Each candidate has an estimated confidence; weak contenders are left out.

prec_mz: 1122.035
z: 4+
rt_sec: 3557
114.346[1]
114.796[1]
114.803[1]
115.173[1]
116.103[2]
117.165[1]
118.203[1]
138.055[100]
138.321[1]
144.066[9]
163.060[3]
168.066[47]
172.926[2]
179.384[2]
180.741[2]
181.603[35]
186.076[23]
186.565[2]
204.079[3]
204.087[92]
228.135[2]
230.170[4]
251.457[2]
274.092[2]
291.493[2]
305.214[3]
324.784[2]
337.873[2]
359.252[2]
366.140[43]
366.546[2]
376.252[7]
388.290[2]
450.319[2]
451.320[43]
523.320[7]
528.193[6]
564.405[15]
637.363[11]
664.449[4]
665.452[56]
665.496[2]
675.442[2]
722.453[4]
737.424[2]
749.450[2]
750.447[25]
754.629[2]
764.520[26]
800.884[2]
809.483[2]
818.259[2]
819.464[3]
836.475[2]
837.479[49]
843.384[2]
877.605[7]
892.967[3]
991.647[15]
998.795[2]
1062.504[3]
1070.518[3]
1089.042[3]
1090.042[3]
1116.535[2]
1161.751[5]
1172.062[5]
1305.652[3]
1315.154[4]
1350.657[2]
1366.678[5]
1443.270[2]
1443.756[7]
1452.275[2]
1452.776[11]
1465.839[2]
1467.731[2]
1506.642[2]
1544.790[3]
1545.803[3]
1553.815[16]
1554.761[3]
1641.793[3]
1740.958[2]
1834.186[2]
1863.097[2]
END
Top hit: (+304.21)-AFNISPNDTSSGSC(+57.02)GINLVTLK(+304.21) + an N-glycan of composition HexNAc3Hex6 (+1581.555 Da) (site open) (90%)
Fragment ions:
ion	m/z
HexNAc fragment oxonium	138.055
HexNAc fragment oxonium	144.066
HexNAc-2H2O oxonium	168.066
HexNAc-H2O oxonium	186.076
HexNAc oxonium	204.087
internal NI	228.135
cleaved tag	305.214
HexHexNAc oxonium	366.140
b1	376.252
y1	451.320
b2	523.320
Hex2HexNAc oxonium	528.193
y2	564.405
b3	637.363
y3	665.452
a4	722.453
b4	750.447
y4	764.520
a5	809.483
b5-H2O	819.464
b5	837.479
y5	877.605
y6	991.647
y8	1161.751
Y0^2	1452.275
y11	1465.839
Y1^2	1553.815
y14	1740.958

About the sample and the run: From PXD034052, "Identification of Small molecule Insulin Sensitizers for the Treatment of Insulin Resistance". Taxon: Mus musculus. Experimental condition: multiplex: pooled TMTpro-16plex channels of mixed experimental conditions. Protease: trypsin. Mass spectrometer Orbitrap Eclipse, fragmentation HCD.